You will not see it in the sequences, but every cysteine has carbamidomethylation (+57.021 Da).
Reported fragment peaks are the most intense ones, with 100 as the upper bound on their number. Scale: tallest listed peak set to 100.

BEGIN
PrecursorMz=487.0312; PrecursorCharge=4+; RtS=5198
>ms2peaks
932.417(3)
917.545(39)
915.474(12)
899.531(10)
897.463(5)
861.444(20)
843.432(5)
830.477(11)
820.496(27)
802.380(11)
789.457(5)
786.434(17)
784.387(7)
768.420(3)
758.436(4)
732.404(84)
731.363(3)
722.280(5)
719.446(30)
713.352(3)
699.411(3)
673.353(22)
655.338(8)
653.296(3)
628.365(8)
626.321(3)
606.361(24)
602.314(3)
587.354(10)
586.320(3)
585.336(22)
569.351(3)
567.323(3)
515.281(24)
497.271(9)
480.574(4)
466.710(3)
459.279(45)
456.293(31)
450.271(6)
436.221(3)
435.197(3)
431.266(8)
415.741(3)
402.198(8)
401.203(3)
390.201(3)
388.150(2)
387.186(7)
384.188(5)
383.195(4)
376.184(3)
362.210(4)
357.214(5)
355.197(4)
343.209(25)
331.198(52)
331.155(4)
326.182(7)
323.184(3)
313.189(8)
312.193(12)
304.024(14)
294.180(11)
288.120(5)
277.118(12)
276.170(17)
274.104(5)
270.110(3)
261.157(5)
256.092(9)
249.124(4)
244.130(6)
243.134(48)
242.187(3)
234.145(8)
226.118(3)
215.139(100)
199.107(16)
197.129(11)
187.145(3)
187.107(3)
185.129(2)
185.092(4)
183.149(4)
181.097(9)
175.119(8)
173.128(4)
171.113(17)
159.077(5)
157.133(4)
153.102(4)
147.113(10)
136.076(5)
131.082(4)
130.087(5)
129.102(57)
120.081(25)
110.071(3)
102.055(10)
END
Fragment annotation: 147.113 [y1 +K]; 234.145 [y2 +S]; 331.198 [y3 +P]; 606.361 [y5 +FK]; 719.446 [y6 +L]; 820.496 [y7 +T]; 917.545 [y8 +P]; 459.279 [y8^2]; 243.134 [b2 +LE]; 401.203 [b4 +SA]; 915.474 [b9]; 129.102 [y1-18]; 130.087 [y1-17]; 313.189 [y3-18]; 899.531 [y8-18]; 450.271 [y8-18^2]; 383.195 [b4-18]; 897.463 [b9-18]; 215.139 [a2]; 256.092 [int. DSA-18]; 270.110 [int. ESA-18]; 274.104 [int. DSA]; 288.120 [int. ESA]; 294.180 [int. LPT-18]; 312.193 [int. LPT]; 357.214 [int. LKD]; 362.210 [int. TLF]; 387.186 [int. DSAL]; 402.198 [int. KDSA]; 587.354 [int. PTLFK]; 102.055 [imm(E)]; 120.081 [imm(F)]
Peptide: LESALKDSALPTLFKPSK
Estimated confidence: 0.99
Lower-ranked matches: n/a
Elemental formula: C89H149N21O27
Intensity explained: 51%
Cleavages seen: 10 of 17
Order not fixed by the main ion series: L1-E2, S3-A4, L5-A9, F14-K15
Probably co-isolated: LEFEIPAR, 2+, precursor 487.77. Ions: 175.119 [y1]; 343.209 [y3]; 390.201 [b3]; 456.293 [y4]; 585.336 [y5]; 732.404 [y6]; 861.444 [y7]

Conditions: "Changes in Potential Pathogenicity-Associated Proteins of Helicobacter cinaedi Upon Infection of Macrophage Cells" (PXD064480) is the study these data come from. Organism: Helicobacter cinaedi CCUG 18818 = ATCC BAA-847. Proteome of Helicobacter cinaedi strain BAA-847 was profiled under standard culture conditions and after 24 h infection of M1-type macrophages derived from donor blood, to find proteins linked to pathogenicity and foam cell formation. Recorded for this sample: strain: ATCC BAA-847. The proteins underwent trypsin digestion. For these measurements the instrument was Q Exactive HF.